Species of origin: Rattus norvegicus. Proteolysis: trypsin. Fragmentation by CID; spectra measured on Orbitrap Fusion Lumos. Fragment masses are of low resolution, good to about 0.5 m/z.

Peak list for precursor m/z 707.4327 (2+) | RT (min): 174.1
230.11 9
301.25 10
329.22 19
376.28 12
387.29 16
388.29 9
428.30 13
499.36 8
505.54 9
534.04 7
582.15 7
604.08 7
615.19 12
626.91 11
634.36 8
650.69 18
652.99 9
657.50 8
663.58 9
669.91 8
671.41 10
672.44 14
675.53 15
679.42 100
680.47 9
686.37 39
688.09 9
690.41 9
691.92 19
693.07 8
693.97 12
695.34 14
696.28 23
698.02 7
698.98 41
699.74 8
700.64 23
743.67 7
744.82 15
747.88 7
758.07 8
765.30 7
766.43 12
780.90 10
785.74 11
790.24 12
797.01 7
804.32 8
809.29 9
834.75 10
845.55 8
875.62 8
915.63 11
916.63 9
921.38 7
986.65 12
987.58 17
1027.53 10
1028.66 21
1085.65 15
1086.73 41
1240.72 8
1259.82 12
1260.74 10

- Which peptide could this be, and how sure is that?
  [TMT6plex]-VVAATLQDVIR
Assignment confidence: near certain, 98%

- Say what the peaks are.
  * 301.25 = a1
* 329.22 = b1
* 387.29 = y3
* 428.30 = b2
* 499.36 = b3
* 671.41 = b5
* 766.43 = b6-H2O
* 915.63 = y8
* 986.65 = y9
* 1027.53 = b8
* 1085.65 = y10

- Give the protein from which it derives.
  Glycogen phosphorylase, liver form (Pygl, P09811), residues 300 to 310.